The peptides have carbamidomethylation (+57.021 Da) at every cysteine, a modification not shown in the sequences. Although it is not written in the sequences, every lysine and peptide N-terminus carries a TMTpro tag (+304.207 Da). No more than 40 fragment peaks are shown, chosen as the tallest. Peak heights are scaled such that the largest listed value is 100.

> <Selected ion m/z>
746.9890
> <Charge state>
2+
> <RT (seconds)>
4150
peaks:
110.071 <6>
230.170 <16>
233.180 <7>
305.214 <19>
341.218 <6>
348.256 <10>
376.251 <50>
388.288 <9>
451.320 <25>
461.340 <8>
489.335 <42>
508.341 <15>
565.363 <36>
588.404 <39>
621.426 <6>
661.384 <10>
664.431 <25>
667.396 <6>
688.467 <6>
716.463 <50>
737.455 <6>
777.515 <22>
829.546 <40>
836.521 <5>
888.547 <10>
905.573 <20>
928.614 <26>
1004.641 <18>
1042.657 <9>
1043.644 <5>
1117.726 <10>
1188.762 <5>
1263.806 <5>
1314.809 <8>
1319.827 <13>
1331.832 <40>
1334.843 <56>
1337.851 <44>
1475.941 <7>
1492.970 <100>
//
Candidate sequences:
1. AIVQLVNK [99%]
Modifications: only the fixed ones | Molecular formula: C56[13C]14H123N13[15N]4O17 | Monoisotopic mass: 1491.9634 Da | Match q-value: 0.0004 | Source protein: Platelet-activating factor acetylhydrolase IB subunit alpha1 (Pafah1b3, O35263) | Measured neutral mass: 1491.963 Da | Residues the ladder does not order: none
Fragment assignments:
305.214: intact tag
341.218: int(IVQ)
348.256: a1+
376.251: b1+
451.320: y1+
461.340: a2+
489.335: b2+
565.363: y2+
588.404: b3+
664.431: y3+
688.467: a4+
716.463: b4+
777.515: y4+
829.546: b5+
888.547: y5-NH3+
905.573: y5+
928.614: b6+
1004.641: y6+
1042.657: b7+
1117.726: y7+
1492.970: parent+

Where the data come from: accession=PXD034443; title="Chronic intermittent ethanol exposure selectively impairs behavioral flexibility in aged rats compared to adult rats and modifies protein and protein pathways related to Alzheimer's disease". The origin of the sample is Rattus norvegicus. Sample conditions: material: hippocampus; time: young adult (8 weeks old at start); tmt mix: ethanol gavage and water gavage rats; fraction: 20. Protease used: trypsin. Spectra from Q Exactive HF.